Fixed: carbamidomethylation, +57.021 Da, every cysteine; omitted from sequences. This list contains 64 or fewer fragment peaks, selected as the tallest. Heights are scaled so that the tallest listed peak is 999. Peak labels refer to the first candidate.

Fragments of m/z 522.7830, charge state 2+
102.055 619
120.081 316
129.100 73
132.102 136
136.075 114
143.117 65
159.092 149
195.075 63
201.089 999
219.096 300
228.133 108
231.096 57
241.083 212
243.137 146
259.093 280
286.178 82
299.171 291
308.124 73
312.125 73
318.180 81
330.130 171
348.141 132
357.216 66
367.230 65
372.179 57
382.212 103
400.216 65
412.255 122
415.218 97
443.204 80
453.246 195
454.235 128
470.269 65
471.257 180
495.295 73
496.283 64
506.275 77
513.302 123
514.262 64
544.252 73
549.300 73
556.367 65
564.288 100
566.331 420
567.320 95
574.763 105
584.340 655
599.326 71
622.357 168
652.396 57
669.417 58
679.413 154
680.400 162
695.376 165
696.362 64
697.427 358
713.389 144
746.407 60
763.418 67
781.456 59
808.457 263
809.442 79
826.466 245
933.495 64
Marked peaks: 219.096 -> y2 +EA | 348.141 -> y3 +E | 228.133 -> b2 +IN | 299.171 -> b3 +A | 412.255 -> b4 +L | 513.302 -> b5 +T | 584.340 -> b6 +A | 697.427 -> b7 +L | 826.466 -> b8 +E | 201.089 -> y2-H2O | 330.130 -> y3-H2O | 495.295 -> b5-H2O | 496.283 -> b5-NH3 | 566.331 -> b6-H2O | 567.320 -> b6-NH3 | 679.413 -> b7-H2O | 680.400 -> b7-NH3 | 808.457 -> b8-H2O | 809.442 -> b8-NH3 | 514.262 -> p-NH3^2+ | 231.096 -> int. EE-CO | 241.083 -> int. EE-H2O | 259.093 -> int. EE | 286.178 -> int. ALT | 372.179 -> int. LEE | 400.216 -> int. NALT | 415.218 -> int. TALE | 102.055 -> E immonium
Potential peptides:
  INALTALEEA [high, 99%]
PTMs: none
Chemical formula: C45H77N11O17
Calculated mass: 1043.5499 Da
Backbone bonds with an ion: 7 of 9
From protein: Galectin (A0A1Z5KY13)
Organism: Ornithodoros moubata
Observed mass: 1043.551 Da
Residues whose order the peaks leave open: I1-N2, E9-A10

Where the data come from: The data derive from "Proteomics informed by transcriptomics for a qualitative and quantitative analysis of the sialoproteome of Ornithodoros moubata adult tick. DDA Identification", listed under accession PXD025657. The sample was taken from Ornithodoros moubata. Digestion: trypsin. The instrument in this experiment was TripleTOF 6600.